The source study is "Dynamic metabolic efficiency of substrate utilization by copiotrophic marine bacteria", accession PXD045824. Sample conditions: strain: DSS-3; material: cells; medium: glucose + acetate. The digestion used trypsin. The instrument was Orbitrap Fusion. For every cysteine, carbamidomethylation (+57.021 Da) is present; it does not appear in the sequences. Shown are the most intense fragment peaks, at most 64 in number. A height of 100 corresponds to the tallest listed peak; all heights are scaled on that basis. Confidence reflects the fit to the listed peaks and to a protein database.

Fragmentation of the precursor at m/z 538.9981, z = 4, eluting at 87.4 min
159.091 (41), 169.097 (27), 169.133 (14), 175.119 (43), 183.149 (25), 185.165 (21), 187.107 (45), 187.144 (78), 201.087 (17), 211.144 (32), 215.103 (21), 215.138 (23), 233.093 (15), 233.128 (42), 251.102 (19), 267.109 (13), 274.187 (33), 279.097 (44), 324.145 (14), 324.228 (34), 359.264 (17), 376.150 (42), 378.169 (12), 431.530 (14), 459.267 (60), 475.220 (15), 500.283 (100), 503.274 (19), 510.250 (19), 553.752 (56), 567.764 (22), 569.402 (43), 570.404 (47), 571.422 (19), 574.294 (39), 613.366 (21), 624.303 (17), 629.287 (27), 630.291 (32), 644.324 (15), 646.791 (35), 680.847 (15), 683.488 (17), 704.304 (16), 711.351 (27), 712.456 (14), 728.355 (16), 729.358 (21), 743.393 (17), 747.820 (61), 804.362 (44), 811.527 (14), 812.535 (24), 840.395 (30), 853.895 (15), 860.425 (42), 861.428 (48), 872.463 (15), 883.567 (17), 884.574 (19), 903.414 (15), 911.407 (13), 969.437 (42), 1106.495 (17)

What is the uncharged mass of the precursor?
2151.963 Da, calculated as (m/z − 1.00728) × 4.

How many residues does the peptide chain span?
A total of 18 residues.

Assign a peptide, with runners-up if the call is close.
APYDVLSDWHEEHDGNLR, near certain, 99%

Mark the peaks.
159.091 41 imm. W
169.097 27 b2
169.133 14 unknown
175.119 43 y1
183.149 25 unknown
185.165 21 unknown
187.107 45 unknown
187.144 78 unknown
201.087 17 unknown
211.144 32 unknown
215.103 21 unknown
215.138 23 unknown
233.093 15 unknown
233.128 42 unknown
251.102 19 unknown
267.109 13 unknown
274.187 33 unknown
279.097 44 unknown
324.145 14 unknown
324.228 34 unknown
359.264 17 unknown
376.150 42 PYD internal
378.169 12 unknown
431.530 14 y10^3+
459.267 60 y4
475.220 15 PYDV internal
500.283 100 unknown
503.274 19 unknown
510.250 19 unknown
553.752 56 y9^2+
567.764 22 unknown
569.402 43 unknown
570.404 47 unknown
571.422 19 unknown
574.294 39 y5
613.366 21 unknown
624.303 17 unknown
629.287 27 unknown
630.291 32 unknown
644.324 15 unknown
646.791 35 y10^2+
680.847 15 unknown
683.488 17 unknown
704.304 16 y11^2+
711.351 27 y6
712.456 14 unknown
728.355 16 b7-18
729.358 21 unknown
743.393 17 unknown
747.820 61 y12^2+
804.362 44 y13^2+
811.527 14 unknown
812.535 24 unknown
840.395 30 y7
853.895 15 y14^2+
860.425 42 unknown
861.428 48 unknown
872.463 15 unknown
883.567 17 unknown
884.574 19 unknown
903.414 15 unknown
911.407 13 y15^2+
969.437 42 y8
1106.495 17 y9

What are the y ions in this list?
y1, y4, y5, y6, y7, y8, y9, y10, y11, y12, y13, y14 and y15.